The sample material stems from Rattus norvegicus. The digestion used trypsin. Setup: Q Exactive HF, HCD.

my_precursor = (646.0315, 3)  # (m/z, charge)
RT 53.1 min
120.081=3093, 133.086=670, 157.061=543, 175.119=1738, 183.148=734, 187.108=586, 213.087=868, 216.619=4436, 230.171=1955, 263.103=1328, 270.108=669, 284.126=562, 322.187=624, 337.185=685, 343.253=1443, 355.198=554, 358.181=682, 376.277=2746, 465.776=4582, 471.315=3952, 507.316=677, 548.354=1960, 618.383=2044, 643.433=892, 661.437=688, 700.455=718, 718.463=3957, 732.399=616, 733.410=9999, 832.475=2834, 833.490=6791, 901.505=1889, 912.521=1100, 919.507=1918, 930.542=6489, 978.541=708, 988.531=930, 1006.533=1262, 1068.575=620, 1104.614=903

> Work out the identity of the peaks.
y1 +R at 175.119, y2 +F at 322.187, y4 +LL at 548.354, y5 +I at 661.437, y6 +G at 718.463, y7 +N(deam) at 833.490, y8 +P at 930.542, y8++ at 465.776, y10 +SS at 1104.614, b1 +(tmt)-L at 343.253, b2 +Q at 471.315, b3 +F at 618.383, b4 +D at 733.410, b5 +V at 832.475, b6 +S at 919.507, b7 +S at 1006.533, b6-H2O at 901.505, b7-H2O at 988.531, a7 at 978.541, int. VS at 187.108, int. PN(deam) at 213.087, int. FD at 263.103, int. PN(deam)G at 270.108, immonium F at 120.081, tag ion at 230.171

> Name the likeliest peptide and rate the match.
(tmt)-LQFDVSSPN(deam)GILLFR (0.99)

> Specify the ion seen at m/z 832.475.
The ion observed at m/z 832.475 is b5. It represents the first 5 residues (LQFDV), charge 1+.

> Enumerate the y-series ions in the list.
y1, y2, y4, y5, y6, y7, y8 and y10.